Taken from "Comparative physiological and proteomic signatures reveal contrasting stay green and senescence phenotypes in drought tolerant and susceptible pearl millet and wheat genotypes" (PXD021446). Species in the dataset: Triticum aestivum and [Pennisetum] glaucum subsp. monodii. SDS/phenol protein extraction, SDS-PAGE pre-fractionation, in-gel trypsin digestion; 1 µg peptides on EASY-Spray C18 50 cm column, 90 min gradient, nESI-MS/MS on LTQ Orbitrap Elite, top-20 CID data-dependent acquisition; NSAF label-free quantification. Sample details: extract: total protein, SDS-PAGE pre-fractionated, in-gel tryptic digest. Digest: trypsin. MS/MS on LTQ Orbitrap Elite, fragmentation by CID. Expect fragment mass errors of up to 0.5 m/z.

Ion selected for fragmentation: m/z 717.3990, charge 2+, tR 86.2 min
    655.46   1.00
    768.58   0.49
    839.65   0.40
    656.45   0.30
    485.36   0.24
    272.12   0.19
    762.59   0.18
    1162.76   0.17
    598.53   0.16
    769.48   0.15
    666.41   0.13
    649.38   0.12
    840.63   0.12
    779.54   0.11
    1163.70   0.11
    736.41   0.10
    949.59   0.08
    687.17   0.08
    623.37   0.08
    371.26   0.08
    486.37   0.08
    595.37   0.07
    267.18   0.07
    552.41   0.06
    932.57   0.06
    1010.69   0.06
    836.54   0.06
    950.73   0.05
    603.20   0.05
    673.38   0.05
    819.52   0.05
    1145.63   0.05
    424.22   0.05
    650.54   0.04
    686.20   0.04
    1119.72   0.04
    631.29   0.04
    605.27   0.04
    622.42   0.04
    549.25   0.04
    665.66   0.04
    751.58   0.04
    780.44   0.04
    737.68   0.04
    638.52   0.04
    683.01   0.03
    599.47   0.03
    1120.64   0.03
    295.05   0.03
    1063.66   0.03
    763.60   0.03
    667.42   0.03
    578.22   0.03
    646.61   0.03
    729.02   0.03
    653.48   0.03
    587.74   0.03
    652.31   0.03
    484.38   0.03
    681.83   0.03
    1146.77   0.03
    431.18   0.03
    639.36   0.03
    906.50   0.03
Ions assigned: 655.46 is y6; 768.58 is y7; 839.65 is y8; 656.45 is y6 M+1; 485.36 is y4; 272.12 is y2; 762.59 is b6-NH3; 1162.76 is b10; 598.53 is y5; 769.48 is y7 M+1; 666.41 is b5; 649.38 is b5-NH3; 840.63 is y8 M+1; 779.54 is b6; 1163.70 is b10 M+1; 949.59 is b8; 371.26 is y3; 486.37 is y4 M+1; 595.37 is b4; 267.18 is a2; 932.57 is b8-NH3; 1010.69 is y9; 836.54 is b7; 950.73 is b8 M+1; 819.52 is b7-NH3; 1145.63 is b10-NH3; 424.22 is b3; 650.54 is b5-NH3 M+1; 780.44 is b6 M+1; 599.47 is y5 M+1; 1063.66 is b9; 763.60 is b6-NH3 M+1; 667.42 is b5 M+1; 1146.77 is b10-NH3 M+1
Matches: {"FFEK(carb)AIGINVPR": "90%"}
Precursor error: +0.5 ppm
Share of listed intensity explained: 79%
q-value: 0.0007
Neutral mass: 1432.783 Da
Stretches of unproven order: F1-E3, P11-R12